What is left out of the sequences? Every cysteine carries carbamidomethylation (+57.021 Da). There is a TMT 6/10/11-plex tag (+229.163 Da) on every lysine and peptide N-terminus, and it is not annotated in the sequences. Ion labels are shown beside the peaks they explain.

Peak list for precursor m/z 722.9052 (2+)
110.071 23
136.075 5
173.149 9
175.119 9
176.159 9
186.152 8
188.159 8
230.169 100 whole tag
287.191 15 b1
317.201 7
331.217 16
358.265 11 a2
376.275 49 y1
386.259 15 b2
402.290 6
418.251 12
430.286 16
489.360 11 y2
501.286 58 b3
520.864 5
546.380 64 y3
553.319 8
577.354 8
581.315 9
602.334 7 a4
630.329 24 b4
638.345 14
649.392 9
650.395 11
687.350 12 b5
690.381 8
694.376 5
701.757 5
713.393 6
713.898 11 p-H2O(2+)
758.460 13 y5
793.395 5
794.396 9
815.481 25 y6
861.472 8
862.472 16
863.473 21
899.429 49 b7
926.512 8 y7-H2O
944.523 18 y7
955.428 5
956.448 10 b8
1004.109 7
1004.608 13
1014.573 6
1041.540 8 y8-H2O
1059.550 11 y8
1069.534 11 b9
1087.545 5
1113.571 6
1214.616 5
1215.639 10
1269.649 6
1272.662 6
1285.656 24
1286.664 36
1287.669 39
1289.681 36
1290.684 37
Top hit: GVDEGPN(deam)GLK [99%]
Mods: deamidation on N7
Mass error: -1.1 ppm
Cleavages seen: 8 of 9
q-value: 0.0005
Measured neutral mass: 1443.796 Da

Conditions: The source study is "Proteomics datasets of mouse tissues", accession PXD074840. organism=Mus musculus. Conditions of this sample: strain: C57BL/6N; sex: male and female mixed in TMT set. The proteins had been digested by trypsin. Precursors were fragmented using HCD; instrument: Orbitrap Exploris 240.